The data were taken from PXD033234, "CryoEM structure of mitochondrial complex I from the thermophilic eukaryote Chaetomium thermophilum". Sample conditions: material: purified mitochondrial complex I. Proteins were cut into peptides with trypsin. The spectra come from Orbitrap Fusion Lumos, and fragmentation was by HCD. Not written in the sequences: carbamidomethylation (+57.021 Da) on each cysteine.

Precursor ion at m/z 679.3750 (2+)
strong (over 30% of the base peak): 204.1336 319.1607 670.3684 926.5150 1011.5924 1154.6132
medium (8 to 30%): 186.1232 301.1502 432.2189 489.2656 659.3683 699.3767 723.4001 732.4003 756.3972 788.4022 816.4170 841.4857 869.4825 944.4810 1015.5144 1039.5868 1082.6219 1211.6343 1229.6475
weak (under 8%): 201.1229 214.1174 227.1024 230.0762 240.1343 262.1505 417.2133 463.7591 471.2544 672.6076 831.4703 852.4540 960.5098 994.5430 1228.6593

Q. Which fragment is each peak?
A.
- 204.13: y2+
- 319.16: y3+
- 489.27: y5+
- 659.37: y7+
- 1082.62: y11+
- 432.22: b4+
- 699.38: b7+
- 756.40: b8+
- 869.48: b9+
- 463.76: b10++
- 1039.59: b11+
- 1154.61: b12+
- 1211.63: b13+
- 186.12: y2-H2O+
- 301.15: y3-H2O+
- 852.45: b9-NH3+
- 841.49: a9+
- 1011.59: a11+
- 670.37: p-H2O++

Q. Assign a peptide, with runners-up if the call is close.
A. SSTRPGLGLGLN[Deamidated]GK 99%

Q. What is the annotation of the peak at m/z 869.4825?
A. m/z: 869.4825 | Ion: b9+ | Description: the first 9 residues (SSTRPGLGL), charge 1+

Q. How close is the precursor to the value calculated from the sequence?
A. Against the calculated m/z of 679.3753, the error is -0.5 ppm.

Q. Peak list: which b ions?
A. b4, b7, b8, b9, b10, b11, b12 and b13.